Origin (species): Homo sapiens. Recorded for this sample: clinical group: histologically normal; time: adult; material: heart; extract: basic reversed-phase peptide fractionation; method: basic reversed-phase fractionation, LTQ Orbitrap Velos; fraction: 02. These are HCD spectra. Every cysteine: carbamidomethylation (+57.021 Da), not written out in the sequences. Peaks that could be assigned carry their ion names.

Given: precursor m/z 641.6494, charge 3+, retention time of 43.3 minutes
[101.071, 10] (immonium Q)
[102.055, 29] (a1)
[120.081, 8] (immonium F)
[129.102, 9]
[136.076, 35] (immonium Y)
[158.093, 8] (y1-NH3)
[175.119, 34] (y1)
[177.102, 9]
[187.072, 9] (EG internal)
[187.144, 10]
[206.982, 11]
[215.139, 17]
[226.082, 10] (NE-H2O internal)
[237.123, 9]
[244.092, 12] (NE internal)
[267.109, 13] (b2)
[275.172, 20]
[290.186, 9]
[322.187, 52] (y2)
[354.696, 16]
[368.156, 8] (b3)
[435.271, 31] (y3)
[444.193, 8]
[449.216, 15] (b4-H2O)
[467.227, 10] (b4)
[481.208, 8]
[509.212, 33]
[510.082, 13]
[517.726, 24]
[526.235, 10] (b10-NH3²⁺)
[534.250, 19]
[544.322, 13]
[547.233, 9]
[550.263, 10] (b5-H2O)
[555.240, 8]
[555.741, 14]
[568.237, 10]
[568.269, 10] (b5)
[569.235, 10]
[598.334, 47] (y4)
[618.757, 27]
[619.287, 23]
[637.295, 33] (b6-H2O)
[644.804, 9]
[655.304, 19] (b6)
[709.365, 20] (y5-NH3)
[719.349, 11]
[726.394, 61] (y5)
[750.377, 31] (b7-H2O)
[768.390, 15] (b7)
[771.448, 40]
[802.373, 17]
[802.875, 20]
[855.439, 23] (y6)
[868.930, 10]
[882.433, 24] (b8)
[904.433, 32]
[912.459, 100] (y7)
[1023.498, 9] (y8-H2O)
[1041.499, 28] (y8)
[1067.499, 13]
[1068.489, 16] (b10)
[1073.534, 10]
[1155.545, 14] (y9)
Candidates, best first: {"EHTVTSLNEGEQYLFR": 0.99}
PTMs: none
Molecular formula: C84H127N23O29
Bonds covered: 14 of 15
Source protein: Titin (TTN, Q8WZ42)
Protein positions: 30620-30635
Taxon: Homo sapiens
Order taken from the database: E1-H2